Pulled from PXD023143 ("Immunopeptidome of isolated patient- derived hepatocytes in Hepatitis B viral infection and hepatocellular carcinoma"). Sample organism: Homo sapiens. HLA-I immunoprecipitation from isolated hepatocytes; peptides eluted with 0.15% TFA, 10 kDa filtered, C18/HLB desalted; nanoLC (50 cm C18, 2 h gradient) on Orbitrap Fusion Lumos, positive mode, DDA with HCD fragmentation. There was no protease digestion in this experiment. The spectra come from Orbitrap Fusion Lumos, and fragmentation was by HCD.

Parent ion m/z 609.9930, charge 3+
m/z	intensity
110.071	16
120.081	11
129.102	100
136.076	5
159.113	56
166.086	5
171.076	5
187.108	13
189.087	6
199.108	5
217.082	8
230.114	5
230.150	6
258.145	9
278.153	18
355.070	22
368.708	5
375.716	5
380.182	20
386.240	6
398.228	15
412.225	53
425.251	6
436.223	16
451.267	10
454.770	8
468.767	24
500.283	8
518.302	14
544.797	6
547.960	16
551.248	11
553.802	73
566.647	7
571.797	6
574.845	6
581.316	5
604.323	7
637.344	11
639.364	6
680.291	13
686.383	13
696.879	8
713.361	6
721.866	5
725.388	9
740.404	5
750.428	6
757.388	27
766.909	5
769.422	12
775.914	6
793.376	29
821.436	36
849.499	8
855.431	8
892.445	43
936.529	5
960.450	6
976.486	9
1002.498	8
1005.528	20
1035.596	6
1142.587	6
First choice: SVKAQTAHIVLEDGTKM (prob. 99%)
PTMs: none
Elemental formula: C78H134N22O26S
Precursor error: +0.6 ppm
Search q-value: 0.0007
Protein match: Carbamoyl-phosphate synthase [ammonia], mitochondrial (CPS1, P31327)
Protein positions: 40-56
Precursor neutral mass: 1826.957 Da
Ions assigned: 278.153 (y2 +KM) | 436.223 (y4 +GT) | 551.248 (y5 +D) | 680.291 (y6 +E) | 793.376 (y7 +L) | 892.445 (y8 +V) | 1005.528 (y9 +I) | 1142.587 (y10 +H) | 571.797 (y10++) | 721.866 (y13++ +QTA) | 757.388 (y14++ +A) | 821.436 (y15++ +K) | 547.960 (y15+++) | 187.108 (b2 +SV) | 386.240 (b4 +KA) | 686.383 (b7 +QTA) | 412.225 (b8++ +H) | 936.529 (b9 +I) | 468.767 (b9++) | 1035.596 (b10 +V) | 518.302 (b10++) | 574.845 (b11++ +L) | 639.364 (b12++ +E) | 696.879 (b13++ +D) | 725.388 (b14++ +G) | 775.914 (b15++ +T) | 713.361 (y13-NH3++) | 766.909 (b15-H2O++) | 159.113 (a2) | 604.323 (precursor-NH3+++) | 230.114 (int QT) | 230.150 (int TK) | 110.071 (Imm-H)